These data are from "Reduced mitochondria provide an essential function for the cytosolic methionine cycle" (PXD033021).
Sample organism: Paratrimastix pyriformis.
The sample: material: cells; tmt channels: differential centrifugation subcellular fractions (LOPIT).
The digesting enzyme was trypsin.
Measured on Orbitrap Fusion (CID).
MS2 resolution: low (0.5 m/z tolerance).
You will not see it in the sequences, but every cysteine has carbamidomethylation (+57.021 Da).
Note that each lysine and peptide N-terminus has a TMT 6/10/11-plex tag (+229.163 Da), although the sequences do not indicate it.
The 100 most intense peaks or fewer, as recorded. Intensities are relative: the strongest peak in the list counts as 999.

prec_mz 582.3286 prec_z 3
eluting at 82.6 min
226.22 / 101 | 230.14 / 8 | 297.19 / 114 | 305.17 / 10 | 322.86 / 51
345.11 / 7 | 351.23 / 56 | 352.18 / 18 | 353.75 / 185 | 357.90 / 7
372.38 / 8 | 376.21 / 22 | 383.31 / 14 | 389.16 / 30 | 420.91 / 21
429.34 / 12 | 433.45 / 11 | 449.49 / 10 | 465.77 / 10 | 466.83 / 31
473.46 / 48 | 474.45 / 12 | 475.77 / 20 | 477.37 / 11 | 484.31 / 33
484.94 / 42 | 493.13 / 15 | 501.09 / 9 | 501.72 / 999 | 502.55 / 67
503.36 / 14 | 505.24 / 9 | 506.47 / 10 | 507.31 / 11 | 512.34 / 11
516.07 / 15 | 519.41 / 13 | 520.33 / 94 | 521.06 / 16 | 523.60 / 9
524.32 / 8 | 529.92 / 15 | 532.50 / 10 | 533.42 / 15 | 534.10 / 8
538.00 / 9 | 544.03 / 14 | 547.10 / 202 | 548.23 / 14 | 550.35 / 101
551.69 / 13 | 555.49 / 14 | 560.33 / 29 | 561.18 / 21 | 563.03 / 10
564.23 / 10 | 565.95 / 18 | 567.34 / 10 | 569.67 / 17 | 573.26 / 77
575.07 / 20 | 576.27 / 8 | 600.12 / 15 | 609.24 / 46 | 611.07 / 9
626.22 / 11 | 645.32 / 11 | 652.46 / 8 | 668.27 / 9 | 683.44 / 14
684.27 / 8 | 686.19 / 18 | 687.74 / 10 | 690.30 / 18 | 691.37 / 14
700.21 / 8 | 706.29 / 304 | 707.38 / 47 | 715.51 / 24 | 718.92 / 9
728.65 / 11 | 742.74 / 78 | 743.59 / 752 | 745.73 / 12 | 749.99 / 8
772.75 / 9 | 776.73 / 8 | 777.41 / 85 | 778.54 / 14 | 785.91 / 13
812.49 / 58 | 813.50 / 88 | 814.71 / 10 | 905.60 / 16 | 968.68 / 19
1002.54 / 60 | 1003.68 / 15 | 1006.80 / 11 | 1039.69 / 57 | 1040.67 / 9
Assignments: 501.72 = y9++; 743.59 = b5; 706.29 = y6; 547.10 = b3; 353.75 = y6++; 520.33 = b8++; 777.41 = y7; 1002.54 = y9; 812.49 = a6; 1039.69 = b8; 707.38 = y6 13C; 609.24 = y5; 484.94 = b7++; 389.16 = y7++; 715.51 = a5; 1003.68 = y9 13C; 548.23 = b3 13C; 778.54 = y7 13C; 1040.67 = b8 13C
Best hit: AFVPVPQAPPEAHR (0.99)
Mass error: +0.9 ppm
From protein: Membrane-associated apoptosis protein (PAPYR_1946, A0ABQ8UUG7)
Location: 1080-1093
Organism: Paratrimastix pyriformis
Observed mass: 1743.964 Da
Order not shown by the fragments: A1-V3, P4-V5, P6-Q7, P10-R14